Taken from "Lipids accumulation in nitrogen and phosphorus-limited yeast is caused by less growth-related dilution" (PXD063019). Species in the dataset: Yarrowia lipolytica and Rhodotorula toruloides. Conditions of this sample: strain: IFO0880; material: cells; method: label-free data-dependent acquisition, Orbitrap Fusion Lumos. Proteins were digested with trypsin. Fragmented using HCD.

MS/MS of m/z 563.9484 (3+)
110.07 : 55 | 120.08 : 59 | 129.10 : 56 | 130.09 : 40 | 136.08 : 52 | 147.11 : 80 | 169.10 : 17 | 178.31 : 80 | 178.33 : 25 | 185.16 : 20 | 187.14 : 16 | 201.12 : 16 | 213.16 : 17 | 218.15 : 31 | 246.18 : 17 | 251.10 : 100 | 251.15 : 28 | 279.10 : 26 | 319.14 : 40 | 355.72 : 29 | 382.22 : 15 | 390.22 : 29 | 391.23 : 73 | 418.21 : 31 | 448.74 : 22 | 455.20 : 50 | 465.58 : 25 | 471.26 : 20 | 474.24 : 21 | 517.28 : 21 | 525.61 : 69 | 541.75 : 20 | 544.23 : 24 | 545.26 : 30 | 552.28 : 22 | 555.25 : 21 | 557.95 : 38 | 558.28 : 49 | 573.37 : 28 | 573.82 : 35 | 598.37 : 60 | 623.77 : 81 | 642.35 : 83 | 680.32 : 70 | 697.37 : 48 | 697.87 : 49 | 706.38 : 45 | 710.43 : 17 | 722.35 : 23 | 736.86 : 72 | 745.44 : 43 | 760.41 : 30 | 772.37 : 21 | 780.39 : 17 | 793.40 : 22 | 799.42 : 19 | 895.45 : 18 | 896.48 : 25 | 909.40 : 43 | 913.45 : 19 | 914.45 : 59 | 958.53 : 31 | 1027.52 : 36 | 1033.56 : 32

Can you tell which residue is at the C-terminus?
Residue: lysine (K).

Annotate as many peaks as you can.
147.11,y1+ +K
218.15,y2+ +A
573.37,y5+ +ELL
710.43,y6+ +H
355.72,y6++
391.23,y7++ +A
896.48,y8+ +D
448.74,y8++
1033.56,y9+ +H
517.28,y9++
573.82,y10++ +L
642.35,y11++ +H
706.38,y12++ +Q
471.26,y12+++
525.61,y13+++ +Y
279.10,b2+ +DY
544.23,b4+ +QH
909.40,b7+ +LHD
455.20,b7++
623.77,b10++ +AHE
680.32,b11++ +L
736.86,b12++ +L
772.37,b13++ +A
129.10,y1-H2O+
130.09,y1-NH3+
201.12,y2-NH3+
697.37,y12-H2O++
697.87,y12-NH3++
251.10,a2+
557.95,parent-H2O+++
558.28,parent-NH3+++
110.07,immonium H
136.08,immonium Y

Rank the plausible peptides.
DYQHLHDAHELLAK
Match confidence: 0.99